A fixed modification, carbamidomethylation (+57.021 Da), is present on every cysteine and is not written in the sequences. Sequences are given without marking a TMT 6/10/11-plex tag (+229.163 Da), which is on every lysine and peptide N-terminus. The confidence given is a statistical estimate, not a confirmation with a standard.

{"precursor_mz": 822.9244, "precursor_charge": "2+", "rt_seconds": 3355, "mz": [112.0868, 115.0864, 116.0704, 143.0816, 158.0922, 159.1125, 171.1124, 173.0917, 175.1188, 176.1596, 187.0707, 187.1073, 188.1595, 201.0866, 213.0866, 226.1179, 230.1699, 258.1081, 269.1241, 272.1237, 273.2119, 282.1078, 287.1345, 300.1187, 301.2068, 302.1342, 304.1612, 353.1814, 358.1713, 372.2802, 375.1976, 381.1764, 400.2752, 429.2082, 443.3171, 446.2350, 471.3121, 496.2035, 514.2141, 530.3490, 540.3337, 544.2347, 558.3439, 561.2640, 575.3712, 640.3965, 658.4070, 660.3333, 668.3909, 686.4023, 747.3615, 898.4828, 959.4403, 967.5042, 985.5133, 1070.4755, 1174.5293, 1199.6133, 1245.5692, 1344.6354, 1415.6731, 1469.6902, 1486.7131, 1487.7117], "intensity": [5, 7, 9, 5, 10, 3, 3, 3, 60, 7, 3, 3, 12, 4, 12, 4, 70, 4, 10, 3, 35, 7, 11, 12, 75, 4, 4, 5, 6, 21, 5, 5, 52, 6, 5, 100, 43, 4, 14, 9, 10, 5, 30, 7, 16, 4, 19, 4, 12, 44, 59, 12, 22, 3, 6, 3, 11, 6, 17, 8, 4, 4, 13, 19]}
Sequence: AVASQPDSVDAAER (very high, 99%)
Modifications: only the fixed ones; Molecular formula: C65[13C]4H114N19[15N]O26; Calculated monoisotopic mass: 1643.8318 Da; Precursor mass error: +1.5 ppm; Explained intensity: 89%; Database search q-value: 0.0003; From protein: 4'-phosphopantetheine phosphatase (PANK4, Q9NVE7); Residues: 463-476; Species: Homo sapiens; Measured neutral mass: 1643.834 Da; Order not fixed by the main ion series: P6-D7
Fragment matches:
m/z 175.1188: y1
m/z 304.1612: y2
m/z 375.1976: y3
m/z 446.2350: y4
m/z 561.2640: y5
m/z 660.3333: y6
m/z 747.3615: y7
m/z 959.4403: y9
m/z 1174.5293: y11
m/z 1245.5692: y12
m/z 1344.6354: y13
m/z 301.2068: b1
m/z 400.2752: b2
m/z 471.3121: b3
m/z 558.3439: b4
m/z 686.4023: b5
m/z 898.4828: b7
m/z 985.5133: b8
m/z 1199.6133: b10
m/z 158.0922: y1-NH3
m/z 287.1345: y2-NH3
m/z 358.1713: y3-NH3
m/z 429.2082: y4-NH3
m/z 544.2347: y5-NH3
m/z 1070.4755: y10-NH3
m/z 540.3337: b4-H2O
m/z 668.3909: b5-H2O
m/z 967.5042: b8-H2O
m/z 273.2119: a1
m/z 372.2802: a2
m/z 443.3171: a3
m/z 530.3490: a4
m/z 658.4070: a5
m/z 115.0864: int(AA-CO)
m/z 143.0816: int(AA)
m/z 159.1125: int(SV-CO)
m/z 171.1124: int(VA)
m/z 173.0917: int(AE-CO)
m/z 187.0707: int(DA)
m/z 187.1073: int(SV)
m/z 201.0866: int(AE)
m/z 213.0866: int(PD)
m/z 226.1179: int(QP)
m/z 258.1081: int(DAA)
m/z 272.1237: int(AAE)
m/z 282.1078: int(PDS-H2O)
m/z 300.1187: int(PDS)
m/z 302.1342: int(DSV)
m/z 514.2141: int(PDSVD)
m/z 112.0868: immonium R-NH3
m/z 230.1699: intact tag

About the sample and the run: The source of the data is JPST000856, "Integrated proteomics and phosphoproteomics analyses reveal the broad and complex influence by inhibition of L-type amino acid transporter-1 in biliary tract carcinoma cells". The sample derives from Homo sapiens. The proteins underwent trypsin digestion. Acquisition instrument: Q Exactive.